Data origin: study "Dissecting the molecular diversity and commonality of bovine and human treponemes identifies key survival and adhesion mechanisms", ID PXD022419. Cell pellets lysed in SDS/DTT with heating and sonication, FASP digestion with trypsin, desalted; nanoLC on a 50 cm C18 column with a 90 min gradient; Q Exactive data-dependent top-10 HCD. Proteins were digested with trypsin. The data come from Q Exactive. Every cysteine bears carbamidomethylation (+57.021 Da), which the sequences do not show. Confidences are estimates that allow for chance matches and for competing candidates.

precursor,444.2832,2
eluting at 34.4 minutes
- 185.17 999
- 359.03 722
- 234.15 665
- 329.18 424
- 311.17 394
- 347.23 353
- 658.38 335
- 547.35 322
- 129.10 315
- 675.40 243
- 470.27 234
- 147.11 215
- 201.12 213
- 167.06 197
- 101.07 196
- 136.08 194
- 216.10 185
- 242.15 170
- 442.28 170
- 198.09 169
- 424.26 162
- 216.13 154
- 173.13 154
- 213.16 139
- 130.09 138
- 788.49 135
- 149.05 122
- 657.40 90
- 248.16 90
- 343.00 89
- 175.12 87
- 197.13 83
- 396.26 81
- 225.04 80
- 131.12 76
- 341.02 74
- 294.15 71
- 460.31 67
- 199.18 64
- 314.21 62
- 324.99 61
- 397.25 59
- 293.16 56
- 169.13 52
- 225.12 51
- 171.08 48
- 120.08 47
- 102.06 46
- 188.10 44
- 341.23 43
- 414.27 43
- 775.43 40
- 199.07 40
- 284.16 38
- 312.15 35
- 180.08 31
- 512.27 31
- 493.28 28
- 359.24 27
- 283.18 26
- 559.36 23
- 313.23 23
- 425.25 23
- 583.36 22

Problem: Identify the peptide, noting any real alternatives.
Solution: VLQSIISK
P(correct): 99%
Other candidates: nothing close

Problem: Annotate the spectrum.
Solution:
imm(Q)	101.07
y(1)-H2O	129.10
y(1)-NH3	130.09
y(1)	147.11
a(2)	185.17
b(2)	213.16
y(2)-H2O	216.13
y(2)	234.15
LQS-H2O internal	311.17
SII internal	314.21
LQS internal	329.18
y(3)	347.23
y(4)	460.31
y(5)	547.35
y(6)-H2O	657.40
y(6)-NH3	658.38
y(6)	675.40
y(7)	788.49

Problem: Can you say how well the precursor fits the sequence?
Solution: Since the calculated m/z is 444.2817, the error works out to +3.5 ppm.

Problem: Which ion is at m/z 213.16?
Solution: That peak, m/z 213.16, is b(2): the first 2 residues (VL), charge 1+.